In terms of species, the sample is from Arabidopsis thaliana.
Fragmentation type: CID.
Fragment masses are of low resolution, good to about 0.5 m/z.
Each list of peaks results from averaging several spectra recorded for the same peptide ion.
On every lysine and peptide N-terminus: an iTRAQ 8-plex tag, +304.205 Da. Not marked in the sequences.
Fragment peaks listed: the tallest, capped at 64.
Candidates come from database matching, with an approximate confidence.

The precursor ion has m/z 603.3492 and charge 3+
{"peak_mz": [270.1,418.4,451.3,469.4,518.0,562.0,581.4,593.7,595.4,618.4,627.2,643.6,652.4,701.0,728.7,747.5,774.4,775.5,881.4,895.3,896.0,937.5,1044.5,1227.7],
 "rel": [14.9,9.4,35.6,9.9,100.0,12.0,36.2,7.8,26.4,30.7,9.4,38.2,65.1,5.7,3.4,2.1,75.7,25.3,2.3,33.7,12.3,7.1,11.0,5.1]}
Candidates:
#1 LDQLPGDIAIGHVR	90%
PTMs: only the fixed ones; Chemical formula: C73[13C]7H134N23[15N]O23; Explained intensity: 64%; Protein: Amidophosphoribosyltransferase 2, chloroplastic (ASE2, Q9STG9); Organism: Arabidopsis thaliana; Order not shown by the fragments: D2-L4, G6-I8, I10-R14
Peak identities: 418.4 (b1), 451.3 (y4-NH3), 469.4 (y9^2), 518.0 (y10^2), 581.4 (y5), 652.4 (y6), 747.5 (y7-H2O), 774.4 (b4), 775.5 (b4 iso1), 937.5 (y9), 1227.7 (b9)